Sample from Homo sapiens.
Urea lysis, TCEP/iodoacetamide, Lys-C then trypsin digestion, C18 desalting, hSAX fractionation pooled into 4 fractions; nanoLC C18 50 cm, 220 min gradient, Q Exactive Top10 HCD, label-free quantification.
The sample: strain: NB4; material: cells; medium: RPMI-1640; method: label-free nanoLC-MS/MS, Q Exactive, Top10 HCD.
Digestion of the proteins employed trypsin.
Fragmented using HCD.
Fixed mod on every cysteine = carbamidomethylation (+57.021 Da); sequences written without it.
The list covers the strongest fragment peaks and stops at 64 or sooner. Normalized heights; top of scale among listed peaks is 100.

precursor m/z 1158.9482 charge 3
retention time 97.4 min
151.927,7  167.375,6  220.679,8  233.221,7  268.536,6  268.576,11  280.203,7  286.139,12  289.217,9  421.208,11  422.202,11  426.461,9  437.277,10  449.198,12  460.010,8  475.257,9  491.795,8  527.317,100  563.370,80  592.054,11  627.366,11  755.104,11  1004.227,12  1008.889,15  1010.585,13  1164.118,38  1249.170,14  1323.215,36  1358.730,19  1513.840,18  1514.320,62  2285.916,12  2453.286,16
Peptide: N(+0.98)GIYPLTAFGLPRPQQPQQEEVTSPVVPPSVK
Match confidence: 55%
Observed mass: 3473.823 Da
Interpreted peaks: y5 at 527.32, y10 at 1010.59, y21++ at 1164.12, y23++ at 1249.17, b3 at 286.14, b4 at 449.20, a4 at 421.21, YPLT internal at 475.26